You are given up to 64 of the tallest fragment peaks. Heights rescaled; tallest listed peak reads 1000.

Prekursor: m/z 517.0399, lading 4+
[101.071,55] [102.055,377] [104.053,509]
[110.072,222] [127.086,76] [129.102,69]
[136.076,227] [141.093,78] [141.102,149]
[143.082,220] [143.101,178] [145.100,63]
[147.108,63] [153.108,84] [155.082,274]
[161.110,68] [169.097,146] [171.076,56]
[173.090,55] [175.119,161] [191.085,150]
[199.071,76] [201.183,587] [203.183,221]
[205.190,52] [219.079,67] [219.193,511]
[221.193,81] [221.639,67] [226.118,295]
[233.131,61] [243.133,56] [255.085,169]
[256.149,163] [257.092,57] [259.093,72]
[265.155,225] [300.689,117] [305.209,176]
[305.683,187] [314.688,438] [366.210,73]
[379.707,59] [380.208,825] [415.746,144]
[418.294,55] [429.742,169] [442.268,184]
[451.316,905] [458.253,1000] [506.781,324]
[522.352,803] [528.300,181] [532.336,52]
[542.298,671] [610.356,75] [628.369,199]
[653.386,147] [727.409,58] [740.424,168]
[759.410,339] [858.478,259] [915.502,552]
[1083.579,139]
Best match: [iTRAQ8plex]-HSVMVGPALESMAK[iTRAQ8plex]
Confidence: confident, 99%
PTMs: an iTRAQ 8-plex tag on the N-terminus and an iTRAQ 8-plex tag on K14 | Molecular formula: C76[13C]14H153N23[15N]2O25S2 | Error: -0.8 ppm | Matched intensity: 71% | Backbone bonds with an ion: 11 of 13
Peak assignments: b6^2 at 458.253; y1 at 451.316; b4^2 at 380.208; y2 at 522.352; b8^2 at 542.298; b6 at 915.502; immonium M at 104.053; b3^2 at 314.688; immonium E at 102.055; b4 at 759.410; b7^2 at 506.781; int GPA at 226.118; int GP at 155.082; b5 at 858.478; b2^2 at 265.155; immonium H at 110.072; b3 at 628.369; b3-H2O^2 at 305.683; b1 at 442.268; whole tag at 305.209; b5^2 at 429.742; y4 at 740.424; b2-H2O^2 at 256.149; int SM-CO at 191.085; int PA-CO at 141.102; int PA at 169.097; b8 at 1083.579; int GP-CO at 127.086; b3-H2O at 610.356; b1^2 at 221.639; int SM at 219.079; int LE at 243.133

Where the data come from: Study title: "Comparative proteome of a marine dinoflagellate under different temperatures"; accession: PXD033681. Origin (species): Prorocentrum donghaiense. Trizol protein extraction, reduction/alkylation, trypsin digestion, C18 desalting, iTRAQ 8-plex labelling, high-pH reversed-phase fractionation, nano-LC-MS/MS on a Q Exactive. The sample: material: cells; medium: K medium in filtered seawater (30 psu); itraq mix: 19, 22, 25 and 28 °C, two biological replicates each. Protein digestion was performed with trypsin. The measurements used Q Exactive as the mass spectrometer and HCD for fragmentation.